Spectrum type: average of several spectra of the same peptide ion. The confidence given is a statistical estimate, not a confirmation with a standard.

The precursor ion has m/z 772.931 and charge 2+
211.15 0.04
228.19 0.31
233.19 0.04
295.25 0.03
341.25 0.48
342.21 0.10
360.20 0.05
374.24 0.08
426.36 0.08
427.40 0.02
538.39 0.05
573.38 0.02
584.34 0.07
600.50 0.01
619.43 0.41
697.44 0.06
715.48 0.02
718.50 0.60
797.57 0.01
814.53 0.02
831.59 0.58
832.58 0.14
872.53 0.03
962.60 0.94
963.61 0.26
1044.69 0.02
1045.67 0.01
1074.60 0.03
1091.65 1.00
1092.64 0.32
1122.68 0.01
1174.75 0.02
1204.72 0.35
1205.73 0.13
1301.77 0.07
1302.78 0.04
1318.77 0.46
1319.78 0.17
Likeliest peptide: LLNLEMLVMEIAR [0.99]
Modifications: none
Formula: C68H121N17O19S2
Monoisotopic mass: 1543.8466 Da
Intensity explained: 91%
Fragment matches: y_9 = 1091.65, y_8 = 962.60, y_6 = 718.50, y_7 = 831.59, b_3 = 341.25, y_11 = 1318.77, y_5 = 619.43, y_10 = 1204.72, y_9 isotope = 1092.64, y_2-H2O = 228.19, y_8 isotope = 963.61, y_11 isotope = 1319.78, y_7 isotope = 832.58, y_10 isotope = 1205.73, a_4 = 426.36, y_11-NH3 = 1301.77, b_6-NH3 = 697.44, y_11-NH3 isotope = 1302.78, y_9-NH3 = 1074.60, y_7-NH3 = 814.53

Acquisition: Biological source: Zea mays. Fragmentation was carried out by HCD. Fragment tolerance: 0.5 m/z.